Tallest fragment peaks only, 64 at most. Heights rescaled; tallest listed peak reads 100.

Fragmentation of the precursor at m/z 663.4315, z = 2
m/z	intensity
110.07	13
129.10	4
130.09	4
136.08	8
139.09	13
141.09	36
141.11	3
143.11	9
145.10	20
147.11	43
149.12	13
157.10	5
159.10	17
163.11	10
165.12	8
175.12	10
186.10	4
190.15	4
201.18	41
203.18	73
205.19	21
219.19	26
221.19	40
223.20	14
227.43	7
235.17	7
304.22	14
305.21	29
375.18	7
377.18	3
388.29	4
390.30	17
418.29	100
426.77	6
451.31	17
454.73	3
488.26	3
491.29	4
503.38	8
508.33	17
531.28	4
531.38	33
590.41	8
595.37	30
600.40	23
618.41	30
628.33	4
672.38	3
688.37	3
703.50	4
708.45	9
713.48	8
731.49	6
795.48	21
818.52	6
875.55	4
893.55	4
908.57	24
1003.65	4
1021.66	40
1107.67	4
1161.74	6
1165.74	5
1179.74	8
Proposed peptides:
1) [+304.2054]-LLSISGK[+304.2054]	0.40
2) [+304.2054]-LLSLSGK[+304.2054]	0.40
3) [+304.2054]-ILSLSGK[+304.2054]	0.20
Mass alone cannot separate the I and L versions.
Observed mass: 1324.848 Da
Peak identities, assuming the first: 418.29 is b1; 531.38 is b2; 618.41 is b3; 595.37 is y3; 305.21 is intact tag; 908.57 is y6; 600.40 is b3-H2O; 795.48 is y5; 451.31 is y1; 508.33 is y2; 390.30 is a1; 708.45 is y4; 713.48 is b4-H2O; 503.38 is a2; 590.41 is a3; 818.52 is b5; 731.49 is b4; 703.50 is a4; 875.55 is b6

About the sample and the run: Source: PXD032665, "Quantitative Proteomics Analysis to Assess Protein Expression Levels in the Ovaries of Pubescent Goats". Sample origin: Capra hircus. Proteolysis was carried out with trypsin. Instrument of acquisition: Q Exactive HF.